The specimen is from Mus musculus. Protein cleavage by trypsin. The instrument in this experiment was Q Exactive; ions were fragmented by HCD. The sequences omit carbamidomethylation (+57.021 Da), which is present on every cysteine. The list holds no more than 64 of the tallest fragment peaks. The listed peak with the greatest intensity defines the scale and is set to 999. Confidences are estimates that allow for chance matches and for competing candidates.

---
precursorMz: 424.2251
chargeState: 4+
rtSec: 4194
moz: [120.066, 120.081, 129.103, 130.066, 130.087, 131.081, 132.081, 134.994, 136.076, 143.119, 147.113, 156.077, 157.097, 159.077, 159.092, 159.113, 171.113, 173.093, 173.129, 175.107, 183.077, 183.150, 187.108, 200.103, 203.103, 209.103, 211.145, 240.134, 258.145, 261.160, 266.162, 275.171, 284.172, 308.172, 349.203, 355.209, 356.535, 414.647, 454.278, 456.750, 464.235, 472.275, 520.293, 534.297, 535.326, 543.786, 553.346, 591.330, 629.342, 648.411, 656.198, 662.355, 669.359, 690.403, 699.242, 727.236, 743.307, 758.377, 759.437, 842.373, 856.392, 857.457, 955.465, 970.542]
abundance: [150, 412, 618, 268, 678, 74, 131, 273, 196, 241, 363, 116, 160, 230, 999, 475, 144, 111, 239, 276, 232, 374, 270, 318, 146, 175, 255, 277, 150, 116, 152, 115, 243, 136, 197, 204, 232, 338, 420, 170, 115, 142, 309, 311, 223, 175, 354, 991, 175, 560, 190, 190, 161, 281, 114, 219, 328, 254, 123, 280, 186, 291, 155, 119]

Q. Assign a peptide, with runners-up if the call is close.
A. LGGEGGRGGDVWVVAHK
Conf.: 0.99

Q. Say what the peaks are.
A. 147.11 y1; 284.17 y2; 355.21 y3; 454.28 y4; 553.35 y5; 669.36 y13 2+; 171.11 b2; 856.39 b10; 955.47 b11; 129.10 y1-H2O; 130.09 y1-NH3; 266.16 y2-H2O; 143.12 a2; 308.17 int. VAH; 159.09 imm W
Likely co-fragmented peptide: ASVATLMR/2 at m/z 424.74, with 159.08 b2; 258.15 b3; 520.29 y4; 591.33 y5; 690.40 y6